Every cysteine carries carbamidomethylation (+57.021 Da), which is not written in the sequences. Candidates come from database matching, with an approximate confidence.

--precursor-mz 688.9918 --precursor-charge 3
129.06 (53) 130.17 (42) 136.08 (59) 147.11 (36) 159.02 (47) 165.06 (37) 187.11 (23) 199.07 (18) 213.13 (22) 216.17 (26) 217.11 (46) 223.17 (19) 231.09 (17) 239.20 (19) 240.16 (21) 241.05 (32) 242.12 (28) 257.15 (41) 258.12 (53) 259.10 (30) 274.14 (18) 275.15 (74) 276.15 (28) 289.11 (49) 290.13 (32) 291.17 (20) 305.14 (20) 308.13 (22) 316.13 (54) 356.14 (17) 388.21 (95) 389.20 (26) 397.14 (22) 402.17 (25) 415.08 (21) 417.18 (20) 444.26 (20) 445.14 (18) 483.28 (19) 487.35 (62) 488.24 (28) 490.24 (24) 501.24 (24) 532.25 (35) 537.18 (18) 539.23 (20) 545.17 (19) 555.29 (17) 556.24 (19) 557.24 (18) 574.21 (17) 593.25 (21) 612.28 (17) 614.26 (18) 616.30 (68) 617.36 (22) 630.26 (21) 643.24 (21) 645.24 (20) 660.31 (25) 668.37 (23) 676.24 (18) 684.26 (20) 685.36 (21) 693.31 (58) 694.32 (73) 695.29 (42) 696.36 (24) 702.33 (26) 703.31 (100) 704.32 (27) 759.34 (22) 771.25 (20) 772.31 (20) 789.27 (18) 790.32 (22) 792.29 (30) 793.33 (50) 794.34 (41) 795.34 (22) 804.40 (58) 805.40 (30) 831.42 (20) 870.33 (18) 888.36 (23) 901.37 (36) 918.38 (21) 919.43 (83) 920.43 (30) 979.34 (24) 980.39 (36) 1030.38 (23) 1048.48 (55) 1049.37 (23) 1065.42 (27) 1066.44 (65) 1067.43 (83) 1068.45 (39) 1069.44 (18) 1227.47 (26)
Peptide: VSKWEEEEEDTSEVIQK
Confidence in the match: 99%
Formula: C88H137N21O36
Calculated mass: 2063.9535 Da
Precursor error: +0.0 ppm
Share of listed intensity explained: 37%
Bond coverage: 14 of 16
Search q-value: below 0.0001
Species: Trichodesmium erythraeum
Order not fixed by the main ion series: V1-S2, K3-W4
Peak labels:
129.06,y1-H2O
147.11,y1
159.02,immonium W
187.11,b2
257.15,y2-H2O
275.15,y2
316.13,b5 2+
388.21,y3
389.20,y3 M+1
487.35,y4
501.24,b4
574.21,b9 2+
612.28,b5-H2O
616.30,y5
617.36,y5 M+1
630.26,b5
685.36,y6-H2O
703.31,y6
704.32,y6 M+1
759.34,b6
790.32,b13 2+
804.40,y7
805.40,y7 M+1
870.33,b7-H2O
888.36,b7
919.43,y8
920.43,y8 M+1
1048.48,y9
1049.37,y9 M+1

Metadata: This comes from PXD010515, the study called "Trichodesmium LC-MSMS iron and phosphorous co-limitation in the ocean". organism=Trichodesmium erythraeum IMS101. Conditions of this sample: strain: IMS101. Protein cleavage by trypsin. Acquired on Orbitrap Fusion. Fragment tolerance: 0.5 m/z.